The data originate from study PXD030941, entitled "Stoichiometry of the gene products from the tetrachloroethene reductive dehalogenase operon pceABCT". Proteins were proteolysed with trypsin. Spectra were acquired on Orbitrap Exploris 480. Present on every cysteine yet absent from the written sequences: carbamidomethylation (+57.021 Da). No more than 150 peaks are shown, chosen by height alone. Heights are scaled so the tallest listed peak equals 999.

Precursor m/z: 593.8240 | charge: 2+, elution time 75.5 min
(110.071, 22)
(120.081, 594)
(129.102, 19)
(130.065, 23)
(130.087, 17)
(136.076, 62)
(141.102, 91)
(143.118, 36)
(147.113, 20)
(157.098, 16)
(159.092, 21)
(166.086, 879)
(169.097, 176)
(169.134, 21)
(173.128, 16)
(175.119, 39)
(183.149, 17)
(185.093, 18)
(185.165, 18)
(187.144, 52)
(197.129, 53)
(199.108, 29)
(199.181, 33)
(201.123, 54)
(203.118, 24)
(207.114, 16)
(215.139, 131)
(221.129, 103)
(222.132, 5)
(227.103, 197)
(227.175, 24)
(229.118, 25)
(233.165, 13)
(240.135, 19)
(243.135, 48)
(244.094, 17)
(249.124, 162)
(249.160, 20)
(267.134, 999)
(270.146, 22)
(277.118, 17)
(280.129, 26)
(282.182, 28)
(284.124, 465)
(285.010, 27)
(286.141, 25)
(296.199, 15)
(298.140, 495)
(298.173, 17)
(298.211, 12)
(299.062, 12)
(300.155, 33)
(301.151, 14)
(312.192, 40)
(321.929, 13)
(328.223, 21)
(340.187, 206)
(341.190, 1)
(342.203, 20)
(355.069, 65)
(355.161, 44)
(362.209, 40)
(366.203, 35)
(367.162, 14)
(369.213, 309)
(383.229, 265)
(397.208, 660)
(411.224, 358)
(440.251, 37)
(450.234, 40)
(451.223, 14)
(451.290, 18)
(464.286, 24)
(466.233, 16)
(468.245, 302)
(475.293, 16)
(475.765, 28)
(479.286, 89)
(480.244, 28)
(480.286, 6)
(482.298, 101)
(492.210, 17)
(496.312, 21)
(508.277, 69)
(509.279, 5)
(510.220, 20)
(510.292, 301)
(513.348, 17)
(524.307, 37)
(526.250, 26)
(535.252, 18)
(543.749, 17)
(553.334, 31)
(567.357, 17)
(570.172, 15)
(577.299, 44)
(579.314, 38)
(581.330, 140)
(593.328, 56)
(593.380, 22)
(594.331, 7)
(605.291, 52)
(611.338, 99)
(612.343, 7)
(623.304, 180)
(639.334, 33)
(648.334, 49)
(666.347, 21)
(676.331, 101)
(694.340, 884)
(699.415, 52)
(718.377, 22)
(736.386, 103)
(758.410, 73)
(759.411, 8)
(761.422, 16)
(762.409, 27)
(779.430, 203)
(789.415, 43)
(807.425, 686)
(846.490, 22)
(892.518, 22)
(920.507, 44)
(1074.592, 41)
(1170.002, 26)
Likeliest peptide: APEIPADIITF
Probability: 99%
Next best: none
Modifications: none; Molecular formula: C56H87N11O17; Explained intensity: 76%; Cleavages seen: 9 of 10; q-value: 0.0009; Neutral mass: 1185.633 Da
Ion assignments:
166.086 y_1
267.134 y_2
169.097 b_2
298.140 b_3
411.224 b_4
508.277 b_5
579.314 b_6
694.340 b_7
807.425 b_8
920.507 b_9
249.124 y_2-H2O
362.209 y_3-H2O
475.293 y_4-H2O
758.410 y_7-H2O
280.129 b_3-H2O
676.331 b_7-H2O
789.415 b_8-H2O
141.102 a_2
270.146 a_3
383.229 a_4
666.347 a_7
779.430 a_8
892.518 a_9
187.144 internal-IT-CO
197.129 internal-IT-H2O
199.108 internal-PE-CO
199.181 internal-II-CO
201.123 internal-DI-CO
215.139 internal-IT
227.103 internal-PE
227.175 internal-II
229.118 internal-DI
243.135 internal-EI
282.182 internal-IPA
284.124 internal-PAD
300.155 internal-ADI
328.223 internal-IIT
340.187 internal-PEI
342.203 internal-DII
397.208 internal-IPAD
510.292 internal-PADII
611.338 internal-PADIIT
623.304 internal-PEIPAD
120.081 imm(F)
341.190 internal-PEI M+1
509.279 b_5 M+1
612.343 internal-PADIIT M+1
759.411 y_7-H2O M+1